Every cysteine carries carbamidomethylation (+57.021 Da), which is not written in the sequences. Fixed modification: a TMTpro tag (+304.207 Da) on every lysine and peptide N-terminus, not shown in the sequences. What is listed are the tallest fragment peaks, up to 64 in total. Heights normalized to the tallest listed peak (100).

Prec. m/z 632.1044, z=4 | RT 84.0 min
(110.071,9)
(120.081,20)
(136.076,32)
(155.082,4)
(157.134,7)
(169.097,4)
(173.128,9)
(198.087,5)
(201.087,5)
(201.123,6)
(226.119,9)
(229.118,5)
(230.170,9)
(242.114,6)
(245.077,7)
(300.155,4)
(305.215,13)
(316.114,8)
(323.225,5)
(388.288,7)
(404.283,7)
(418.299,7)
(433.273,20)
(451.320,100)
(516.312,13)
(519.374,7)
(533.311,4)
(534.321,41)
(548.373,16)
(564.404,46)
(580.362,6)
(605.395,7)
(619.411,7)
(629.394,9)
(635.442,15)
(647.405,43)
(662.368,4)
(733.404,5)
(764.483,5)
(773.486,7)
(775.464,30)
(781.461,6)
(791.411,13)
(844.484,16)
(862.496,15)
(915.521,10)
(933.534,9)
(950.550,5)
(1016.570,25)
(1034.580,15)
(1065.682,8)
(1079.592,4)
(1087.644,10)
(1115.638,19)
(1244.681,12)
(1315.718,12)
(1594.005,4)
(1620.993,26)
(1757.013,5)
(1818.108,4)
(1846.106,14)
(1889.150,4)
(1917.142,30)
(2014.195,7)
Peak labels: 451.320: y1, 564.404: y2, 647.405: b3, 534.321: b2, 775.464: b4, 1016.570: b7-H2O, 433.273: b1, 1115.638: b8-H2O, 844.484: b5-H2O, 862.496: b5, 635.442: y3, 1034.580: b7, 305.215: cleaved tag, 516.312: b2-H2O, 1315.718: b10-H2O, 1244.681: b9-H2O, 915.521: b6-H2O, 933.534: b6, 173.128: int TV-CO, 629.394: b3-H2O, 316.114: int EAD, 245.077: int DE, 619.411: a3, 201.123: int TV, 764.483: y4, 950.550: y6, 229.118: int VE, 201.087: int EA, 300.155: int VEA, 1079.592: y7
Best match: QTLQSATVEAIEADEAIK (confidence 99%)
Formula: C97[13C]14H187N23[15N]4O38 | Calculated monoisotopic mass: 2524.3881 Da | Precursor error: +0.1 ppm | Share of listed intensity explained: 62% | Bonds covered: 13 of 17 | From protein: Protein phosphatase 3 catalytic subunit alpha (Ppp3ca, P63329) | Location: 442-459 | Taxon: Rattus norvegicus | Residues whose order the peaks leave open: V8-I11, A13-D14

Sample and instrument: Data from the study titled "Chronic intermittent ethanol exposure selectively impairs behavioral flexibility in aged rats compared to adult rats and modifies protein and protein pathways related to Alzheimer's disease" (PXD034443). Source species: Rattus norvegicus. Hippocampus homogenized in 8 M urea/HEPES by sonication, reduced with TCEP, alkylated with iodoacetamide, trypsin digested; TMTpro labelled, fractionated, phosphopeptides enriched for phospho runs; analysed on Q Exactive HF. Protease: trypsin. The spectra were recorded on Q Exactive HF.